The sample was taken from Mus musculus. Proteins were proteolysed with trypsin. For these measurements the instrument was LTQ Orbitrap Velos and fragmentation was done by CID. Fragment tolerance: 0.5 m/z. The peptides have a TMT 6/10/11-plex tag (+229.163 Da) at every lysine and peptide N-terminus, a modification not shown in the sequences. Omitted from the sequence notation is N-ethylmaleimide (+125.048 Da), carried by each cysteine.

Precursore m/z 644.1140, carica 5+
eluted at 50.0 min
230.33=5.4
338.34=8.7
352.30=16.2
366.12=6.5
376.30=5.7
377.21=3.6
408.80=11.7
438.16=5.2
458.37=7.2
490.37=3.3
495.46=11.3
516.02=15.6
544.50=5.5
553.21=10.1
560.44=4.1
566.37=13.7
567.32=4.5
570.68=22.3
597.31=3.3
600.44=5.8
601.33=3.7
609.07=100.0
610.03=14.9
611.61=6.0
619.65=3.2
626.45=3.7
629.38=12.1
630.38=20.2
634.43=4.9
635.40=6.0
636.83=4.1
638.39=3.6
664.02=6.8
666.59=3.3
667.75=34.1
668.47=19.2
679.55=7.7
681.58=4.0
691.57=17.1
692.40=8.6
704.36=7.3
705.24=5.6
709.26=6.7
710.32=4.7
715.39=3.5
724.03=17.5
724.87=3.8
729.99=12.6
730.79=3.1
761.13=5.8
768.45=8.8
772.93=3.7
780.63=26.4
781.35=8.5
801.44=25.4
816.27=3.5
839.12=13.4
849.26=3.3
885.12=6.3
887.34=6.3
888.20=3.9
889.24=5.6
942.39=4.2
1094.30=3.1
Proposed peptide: AHQHLVDFDCHLDDIRQDWTNQR
ID confidence: 0.99
PTMs: only the fixed ones
Formula: C136[13C]4H207N42[15N]O43S
Explained intensity: 47%
Bonds covered: 10 of 22
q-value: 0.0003
What each peak is:
230.33=5.4 unassigned
338.34=8.7 unassigned
352.30=16.2 b4^2+
366.12=6.5 unassigned
376.30=5.7 unassigned
377.21=3.6 unassigned
408.80=11.7 b5^2+
438.16=5.2 b2
458.37=7.2 unassigned
490.37=3.3 unassigned
495.46=11.3 unassigned
516.02=15.6 b7^2+
544.50=5.5 unassigned
553.21=10.1 unassigned
560.44=4.1 unassigned
566.37=13.7 b3
567.32=4.5 b3 isotope
570.68=22.3 unassigned
597.31=3.3 unassigned
600.44=5.8 unassigned
601.33=3.7 unassigned
609.07=100.0 y9^2+
610.03=14.9 unassigned
611.61=6.0 unassigned
619.65=3.2 unassigned
626.45=3.7 unassigned
629.38=12.1 b13^3+
630.38=20.2 unassigned
634.43=4.9 unassigned
635.40=6.0 unassigned
636.83=4.1 unassigned
638.39=3.6 unassigned
664.02=6.8 unassigned
666.59=3.3 unassigned
667.75=34.1 b14^3+
668.47=19.2 unassigned
679.55=7.7 unassigned
681.58=4.0 unassigned
691.57=17.1 unassigned
692.40=8.6 unassigned
704.36=7.3 y5
705.24=5.6 unassigned
709.26=6.7 unassigned
710.32=4.7 unassigned
715.39=3.5 unassigned
724.03=17.5 y11^2+
724.87=3.8 unassigned
729.99=12.6 y16^3+
730.79=3.1 unassigned
761.13=5.8 unassigned
768.45=8.8 unassigned
772.93=3.7 unassigned
780.63=26.4 y12^2+
781.35=8.5 unassigned
801.44=25.4 y6-H2O or y18^3+
816.27=3.5 unassigned
839.12=13.4 unassigned
849.26=3.3 unassigned
885.12=6.3 unassigned
887.34=6.3 unassigned
888.20=3.9 unassigned
889.24=5.6 unassigned
942.39=4.2 unassigned
1094.30=3.1 unassigned